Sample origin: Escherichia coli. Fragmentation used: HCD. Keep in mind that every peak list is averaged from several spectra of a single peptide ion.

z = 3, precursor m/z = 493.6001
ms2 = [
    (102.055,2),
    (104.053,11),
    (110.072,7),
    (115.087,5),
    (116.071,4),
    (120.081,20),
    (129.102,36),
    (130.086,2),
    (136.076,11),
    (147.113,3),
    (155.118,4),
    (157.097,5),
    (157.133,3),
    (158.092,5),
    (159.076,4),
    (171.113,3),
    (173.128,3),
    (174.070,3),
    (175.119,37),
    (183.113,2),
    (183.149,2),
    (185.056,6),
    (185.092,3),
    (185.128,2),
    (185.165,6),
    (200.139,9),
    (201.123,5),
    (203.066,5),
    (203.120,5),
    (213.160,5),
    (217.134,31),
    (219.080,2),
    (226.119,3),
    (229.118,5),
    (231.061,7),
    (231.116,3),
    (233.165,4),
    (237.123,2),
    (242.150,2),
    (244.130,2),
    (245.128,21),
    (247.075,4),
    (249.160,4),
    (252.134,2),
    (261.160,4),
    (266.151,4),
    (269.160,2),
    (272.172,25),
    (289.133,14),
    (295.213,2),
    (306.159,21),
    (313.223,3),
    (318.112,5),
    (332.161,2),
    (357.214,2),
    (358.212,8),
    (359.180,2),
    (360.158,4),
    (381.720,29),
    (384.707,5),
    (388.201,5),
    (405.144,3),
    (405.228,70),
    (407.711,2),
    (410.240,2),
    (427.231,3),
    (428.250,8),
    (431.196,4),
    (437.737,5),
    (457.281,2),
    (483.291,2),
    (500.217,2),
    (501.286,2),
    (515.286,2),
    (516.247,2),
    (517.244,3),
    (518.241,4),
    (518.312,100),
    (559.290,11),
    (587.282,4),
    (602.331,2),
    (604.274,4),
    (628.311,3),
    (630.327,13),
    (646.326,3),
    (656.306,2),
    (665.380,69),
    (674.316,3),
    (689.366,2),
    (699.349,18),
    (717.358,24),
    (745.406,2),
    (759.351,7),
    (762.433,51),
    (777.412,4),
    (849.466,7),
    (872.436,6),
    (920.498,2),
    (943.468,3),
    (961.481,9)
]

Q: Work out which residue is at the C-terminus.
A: Arginine, symbol R.

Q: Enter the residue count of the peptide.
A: Number of residues: 13.

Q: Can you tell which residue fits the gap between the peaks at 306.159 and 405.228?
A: A gap of 99.069 fits valine (V), residue mass 99.068.

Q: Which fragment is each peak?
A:
175.119 → y1
306.159 → y2
405.228 → y3
203.120 → y3²⁺
518.312 → y4
665.380 → y5
762.433 → y6
381.720 → y6²⁺
849.466 → y7
920.498 → y8
200.139 → b2
313.223 → b3
428.250 → b4
559.290 → b5
630.327 → b6
717.358 → b7
359.180 → b7²⁺
407.711 → b8²⁺
961.481 → b9
158.092 → y1-NH3
289.133 → y2-NH3
388.201 → y3-NH3
501.286 → y4-NH3
745.406 → y6-NH3
183.113 → b2-NH3
295.213 → b3-H2O
410.240 → b4-H2O
699.349 → b7-H2O
943.468 → b9-H2O
602.331 → a6
689.366 → a7
157.097 → SP-CO internal
159.076 → AS internal
185.092 → SP internal
185.165 → IV-CO internal
201.123 → ID-CO internal
213.160 → IV internal
217.134 → PF-CO internal
219.080 → DM-CO internal
229.118 → ID internal
231.116 → VM internal
233.165 → FI-CO internal
245.128 → PF internal
247.075 → DM internal
261.160 → FI internal
318.112 → DMA internal
332.161 → SPF internal
357.214 → KID internal
358.212 → PFI internal
360.158 → IDM internal
405.144 → DMAS internal
431.196 → IDMA internal
457.281 → PFIV internal
104.053 → imm(M)
120.081 → imm(F)

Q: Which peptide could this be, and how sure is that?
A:
#1 AKIDMASPFIVMR	98%

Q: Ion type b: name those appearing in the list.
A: b2, b3, b4, b5, b6, b7, b8 and b9.